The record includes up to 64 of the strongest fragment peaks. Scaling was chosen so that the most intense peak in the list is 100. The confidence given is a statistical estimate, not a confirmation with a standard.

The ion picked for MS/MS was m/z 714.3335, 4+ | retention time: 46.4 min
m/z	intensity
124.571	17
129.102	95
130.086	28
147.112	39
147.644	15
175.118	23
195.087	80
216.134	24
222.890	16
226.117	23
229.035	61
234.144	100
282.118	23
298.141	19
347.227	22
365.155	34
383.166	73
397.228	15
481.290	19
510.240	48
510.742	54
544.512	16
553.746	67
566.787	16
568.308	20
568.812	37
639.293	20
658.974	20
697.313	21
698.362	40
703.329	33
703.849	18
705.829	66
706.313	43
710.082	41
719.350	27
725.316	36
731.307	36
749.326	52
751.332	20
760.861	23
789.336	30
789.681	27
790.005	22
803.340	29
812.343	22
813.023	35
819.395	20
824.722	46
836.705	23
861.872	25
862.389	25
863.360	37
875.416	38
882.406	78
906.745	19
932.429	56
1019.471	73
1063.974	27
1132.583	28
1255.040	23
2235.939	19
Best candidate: HGSTPPGDNKDVEDSSVIHYDDAAISK
Confidence: firm
Modified residues: none; Chemical formula: C120H184N34O47; Monoisotopic mass: 2853.3053 Da; Intensity explained: 63%; Cleavages seen: 19 of 26; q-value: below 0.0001; From protein: Chromodomain-helicase-DNA-binding protein 5 (CHD5, Q8TDI0); Taxon: Homo sapiens; Observed mass: 2853.305 Da; Order not fixed by the main ion series: H1-G2, P5-D8, V12-E13
Annotated peaks:
m/z 129.10: y1-H2O
m/z 130.09: y1-NH3
m/z 147.11: y1
m/z 195.09: b2
m/z 216.13: y2-H2O
m/z 234.14: y2
m/z 282.12: b3
m/z 347.23: y3
m/z 365.16: b4-H2O
m/z 383.17: b4
m/z 510.24: y9(2+)
m/z 510.74: y9(2+) 13C
m/z 553.75: b11(2+)
m/z 566.79: y10(2+)
m/z 710.08: precursor-NH3(4+)
m/z 719.35: y7
m/z 725.32: b14(2+)
m/z 731.31: b8-H2O
m/z 749.33: b8
m/z 760.86: y14(2+)
m/z 789.34: b22(3+)
m/z 803.34: b16-H2O(2+)
m/z 812.34: b16(2+)
m/z 813.02: b23(3+)
m/z 824.72: y23(3+)
m/z 836.71: b24(3+)
m/z 861.87: b17(2+)
m/z 863.36: b9
m/z 882.41: y8
m/z 932.43: y17(2+)
m/z 1019.47: y9

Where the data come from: The sample under study is from Homo sapiens. Recorded for this sample: material: frontal cortex; clinical group: Alzheimer's disease. Proteolytic enzyme: trypsin. Run on Orbitrap Eclipse, fragmented with HCD.